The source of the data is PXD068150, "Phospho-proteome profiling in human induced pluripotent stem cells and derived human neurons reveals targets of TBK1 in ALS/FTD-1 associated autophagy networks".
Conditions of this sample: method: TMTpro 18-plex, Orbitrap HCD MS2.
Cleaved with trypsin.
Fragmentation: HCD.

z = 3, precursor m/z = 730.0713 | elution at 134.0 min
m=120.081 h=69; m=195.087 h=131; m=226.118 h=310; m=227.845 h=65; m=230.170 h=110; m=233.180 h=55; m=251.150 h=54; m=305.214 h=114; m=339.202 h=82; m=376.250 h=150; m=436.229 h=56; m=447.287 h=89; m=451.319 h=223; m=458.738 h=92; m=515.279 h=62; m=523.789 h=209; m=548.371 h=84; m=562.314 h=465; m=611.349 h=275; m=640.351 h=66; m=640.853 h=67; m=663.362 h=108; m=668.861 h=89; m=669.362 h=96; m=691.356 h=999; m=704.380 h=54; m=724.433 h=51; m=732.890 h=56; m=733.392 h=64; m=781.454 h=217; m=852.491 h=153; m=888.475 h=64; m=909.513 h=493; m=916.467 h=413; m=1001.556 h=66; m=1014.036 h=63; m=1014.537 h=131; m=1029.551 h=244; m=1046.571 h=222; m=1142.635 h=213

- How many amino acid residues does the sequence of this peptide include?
  15 residues long.

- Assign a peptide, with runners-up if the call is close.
  (tmtpro)-AADEPQLLHGAGIC(cam)K(tmtpro)
Confidence: 99%
Other candidates: none found

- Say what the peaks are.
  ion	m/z
b4	691.36
y6	909.51
b3	562.31
b6	916.47
internal PQ	226.12
y2	611.35
b7	1029.55
y1	451.32
y7	1046.57
y4	781.45
b8	1142.64
y7++	523.79
y5	852.49
b1	376.25
internal HG	195.09
whole tag	305.21
a4	663.36
b10++ isotope	669.36
b10++	668.86
b2	447.29
internal PQL	339.20
b9++ isotope	640.85
b9++	640.35
a7	1001.56
b12++ isotope	733.39
a6	888.48
y7-NH3++	515.28
b12++	732.89
internal LH	251.15
b11++	704.38
y3	724.43

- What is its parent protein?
  Protein lin-28 homolog A (LIN28A, Q9H9Z2), residues 31 to 45.

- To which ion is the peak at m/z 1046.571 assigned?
  Identity of m/z 1046.571: y7 - the last 7 residues (HGAGICK), charge 1+.

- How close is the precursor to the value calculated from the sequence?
  The m/z should be 730.0728 in theory, so the error is -2.1 ppm.